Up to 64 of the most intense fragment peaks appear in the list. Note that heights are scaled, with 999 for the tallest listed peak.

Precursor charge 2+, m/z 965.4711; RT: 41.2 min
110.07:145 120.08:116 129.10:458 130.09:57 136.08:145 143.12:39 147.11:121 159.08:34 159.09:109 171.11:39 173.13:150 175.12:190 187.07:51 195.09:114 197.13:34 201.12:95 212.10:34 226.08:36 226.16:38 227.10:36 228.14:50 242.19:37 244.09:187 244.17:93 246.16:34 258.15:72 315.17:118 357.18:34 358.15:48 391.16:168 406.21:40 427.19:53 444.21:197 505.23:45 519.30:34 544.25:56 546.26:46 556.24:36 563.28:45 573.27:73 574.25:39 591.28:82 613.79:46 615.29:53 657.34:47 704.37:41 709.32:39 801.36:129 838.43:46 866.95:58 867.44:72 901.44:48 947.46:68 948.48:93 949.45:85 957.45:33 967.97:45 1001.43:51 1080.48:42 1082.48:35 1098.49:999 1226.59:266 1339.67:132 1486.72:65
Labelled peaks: y1 +R 175.12, y4 +NYY 615.29, y6 +GE 801.36, y8 +AE 1001.43, y9 +P 1098.49, y10 +K 1226.59, y10(2+) 613.79, y11 +L 1339.67, b2 +SI 201.12, b3 +N 315.17, b4 +E 444.21, b5 +F 591.28, b6 +L 704.37, y9-H2O 1080.48, b4-NH3 427.19, b5-H2O 573.27, b5-NH3 574.25, a2 173.13, a5 563.28, int EG-CO 159.08, int EG 187.07, int NE-H2O 226.08, int KP 226.16, int IN 228.14, int LK 242.19, int NE 244.09, int INE 357.18, int NEF 391.16, immonium F 120.08, immonium Y 136.08
Top candidate: SINEFLKPAEGENYYR
Match probability: 99%
Mods: none
Chemical formula: C87H128N22O28
Error: +0.4 ppm
Explained intensity: 60%
Bond coverage: 10 of 15
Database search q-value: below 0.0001
Observed mass: 1928.928 Da
Order not shown by the fragments: S1-I2, A9-E10, G11-E12, N13-Y15

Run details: The peptides come from proteins digested with trypsin. Which fragmentation method? HCD.